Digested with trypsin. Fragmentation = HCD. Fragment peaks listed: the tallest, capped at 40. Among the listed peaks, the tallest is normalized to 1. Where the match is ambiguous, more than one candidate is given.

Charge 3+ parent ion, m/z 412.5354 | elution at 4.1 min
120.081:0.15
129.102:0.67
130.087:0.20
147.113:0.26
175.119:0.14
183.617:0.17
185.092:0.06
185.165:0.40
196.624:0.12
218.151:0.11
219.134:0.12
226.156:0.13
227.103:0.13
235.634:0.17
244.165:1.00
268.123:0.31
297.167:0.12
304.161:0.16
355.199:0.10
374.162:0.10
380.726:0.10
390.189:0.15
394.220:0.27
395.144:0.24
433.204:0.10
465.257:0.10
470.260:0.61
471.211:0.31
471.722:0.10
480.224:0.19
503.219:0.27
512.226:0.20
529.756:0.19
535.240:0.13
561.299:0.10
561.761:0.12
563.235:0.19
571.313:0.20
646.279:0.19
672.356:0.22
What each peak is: 185.165 (a2), 503.219 (y8-18^2), 512.226 (y8^2), 480.224 (y8-64^2), 529.756 (y9-64^2), 304.161 (y2), 390.189 (y6^2), 175.119 (y1), 561.761 (y9^2), 433.204 (y3), 561.299 (y4)
Leading candidate: LVEDAM(ox)KEER (firm, 99%)
PTMs: oxidation on M6; Formula: C50H86N14O20S; Monoisotopic mass: 1234.5864 Da; Backbone bonds with an ion: 7 of 9; Order not shown by the fragments: E3-D4, A5-M6